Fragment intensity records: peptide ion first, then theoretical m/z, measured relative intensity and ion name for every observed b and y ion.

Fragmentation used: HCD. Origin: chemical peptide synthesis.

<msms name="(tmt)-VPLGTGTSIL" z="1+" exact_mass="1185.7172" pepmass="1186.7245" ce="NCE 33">
<mass>329.2386 426.2914 539.3754 591.3348 596.3969 648.3563 697.4446 754.4661 761.4404 855.5137 858.4931 942.5458 1055.6299</mass>
<rel>1000 80 210 20 100 30 100 60 10 80 420 140 100</rel>
<ann>"b1" "b2" "b3" "y6" "b4" "y7" "b5" "b6" "y8" "b7" "y9" "b8" "b9"</ann>
</msms>

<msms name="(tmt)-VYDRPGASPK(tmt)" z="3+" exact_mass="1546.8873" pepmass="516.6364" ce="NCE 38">
<mass>237.1679 280.6839 329.2386 376.2757 382.2186 393.2396 471.2901 473.3285 492.3019 560.3605 607.3289 610.3353 631.3976 688.4191 785.4719</mass>
<rel>200 70 190 780 550 110 500 1000 160 310 440 390 120 220 510</rel>
<ann>"y2^2" "y3^2" "b1" "y1" "b4^2" "y6^2" "y7^2" "y2" "b2" "y3" "b3" "y9^2" "y4" "y5" "y6"</ann>
</msms>

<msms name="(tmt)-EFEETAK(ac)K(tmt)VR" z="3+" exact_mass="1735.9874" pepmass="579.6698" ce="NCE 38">
<mass>175.1190 274.1874 316.2263 359.2128 436.7976 487.3214 506.2812 551.8427 616.3640 631.4453 635.3238 689.8983 732.4109 764.3664 781.9451 801.5508 865.4141 936.4512 973.6356 1102.6782 1106.5568</mass>
<rel>1000 120 60 430 110 860 300 500 270 100 600 800 690 750 840 90 220 190 110 80 110</rel>
<ann>"y1" "y2" "y3^2" "b1" "y5^2" "y6^2" "b2" "y7^2" "y8^2" "y3" "b3" "y9^2" "b8^2" "b4" "b9^2" "y4" "b5" "b6" "y6" "y7" "b7"</ann>
</msms>

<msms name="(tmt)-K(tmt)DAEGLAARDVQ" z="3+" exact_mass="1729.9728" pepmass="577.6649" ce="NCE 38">
<mass>147.0764 246.1448 294.2177 351.7312 387.2497 451.7710 480.2817 517.2729 536.8238 572.3423 588.3100 607.8609 659.3471 702.4550 743.4249 772.4312 829.4526 902.5347 958.4952 1029.5323 1144.5593</mass>
<rel>220 40 70 1000 110 240 180 20 230 660 50 130 100 20 40 30 160 10 30 160 30</rel>
<ann>"y1" "y2" "b1^2" "b2^2" "b3^2" "b4^2" "b5^2" "y4" "b6^2" "b7^2" "y5" "b8^2" "y6" "b2" "b10^2" "y7" "y8" "b4" "y9" "y10" "y11"</ann>
</msms>

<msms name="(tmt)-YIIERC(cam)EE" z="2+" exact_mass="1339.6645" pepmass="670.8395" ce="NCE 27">
<mass>148.0604 393.2336 437.1337 452.7763 506.3176 532.7916 593.2348 597.3129 619.4017 722.2774 748.4443 835.3615 904.5453 948.4455</mass>
<rel>80 360 140 370 310 150 360 1000 360 140 490 280 30 440</rel>
<ann>"y1" "b1" "y3" "b5^2" "b2" "b6^2" "y4" "b7^2" "b3" "y5" "b4" "y6" "b5" "y7"</ann>
</msms>